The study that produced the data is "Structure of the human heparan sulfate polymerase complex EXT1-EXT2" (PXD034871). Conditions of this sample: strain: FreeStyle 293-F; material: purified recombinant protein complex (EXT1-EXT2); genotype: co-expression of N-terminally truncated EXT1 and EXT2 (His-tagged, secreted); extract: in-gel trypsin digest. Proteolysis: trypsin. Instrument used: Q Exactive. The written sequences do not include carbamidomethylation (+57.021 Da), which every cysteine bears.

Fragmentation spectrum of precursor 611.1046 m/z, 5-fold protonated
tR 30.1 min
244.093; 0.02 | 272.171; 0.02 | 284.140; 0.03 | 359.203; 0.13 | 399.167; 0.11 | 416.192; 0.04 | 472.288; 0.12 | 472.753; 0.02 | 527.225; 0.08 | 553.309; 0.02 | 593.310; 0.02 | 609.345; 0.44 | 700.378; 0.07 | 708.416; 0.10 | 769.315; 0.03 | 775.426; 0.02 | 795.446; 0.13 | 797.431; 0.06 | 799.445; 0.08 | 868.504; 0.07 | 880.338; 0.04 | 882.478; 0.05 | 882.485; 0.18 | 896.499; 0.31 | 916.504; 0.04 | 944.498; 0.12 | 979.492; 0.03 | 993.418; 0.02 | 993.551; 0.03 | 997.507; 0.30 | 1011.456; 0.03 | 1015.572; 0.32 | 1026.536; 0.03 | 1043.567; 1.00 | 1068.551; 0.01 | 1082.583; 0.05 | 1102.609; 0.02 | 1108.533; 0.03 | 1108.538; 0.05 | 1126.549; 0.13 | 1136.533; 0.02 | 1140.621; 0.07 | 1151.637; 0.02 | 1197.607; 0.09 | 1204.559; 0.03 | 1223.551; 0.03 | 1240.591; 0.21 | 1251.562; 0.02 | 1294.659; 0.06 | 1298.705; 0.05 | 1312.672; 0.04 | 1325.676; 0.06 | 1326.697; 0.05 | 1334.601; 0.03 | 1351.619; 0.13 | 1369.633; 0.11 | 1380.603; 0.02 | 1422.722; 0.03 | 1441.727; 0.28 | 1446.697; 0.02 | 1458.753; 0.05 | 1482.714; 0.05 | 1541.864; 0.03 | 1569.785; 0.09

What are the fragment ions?
272.171  y2 +PR
359.203  y3 +S
472.288  y4 +I
609.345  y5 +H
708.416  y6 +V
795.446  y7 +S
882.478  y8 +S
997.507  y9 +D
1126.549  y10 +E
1240.591  y11 +N
1369.633  y12 +E
1482.714  y13 +L
700.378  b6
797.431  b7 +P
944.498  b8 +F
472.753  b8^2+
1043.567  b9 +V
1140.621  b10 +P
1326.697  b11 +W
1441.727  b12 +D
1569.785  b13 +Q
979.492  y9-H2O
1108.538  y10-H2O
1351.619  y12-H2O
1026.536  b9-NH3
916.504  a8
1015.572  a9
1298.705  a11
244.093  internal DQ
284.140  internal PW
399.167  internal PWD
527.225  internal PWDQ
553.309  internal PDALR

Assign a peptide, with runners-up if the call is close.
1) FPDALRPFVPWDQLENEDSSVHISPR - very strong, 99%

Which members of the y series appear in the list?
y2, y3, y4, y5, y6, y7, y8, y9, y10, y11, y12 and y13.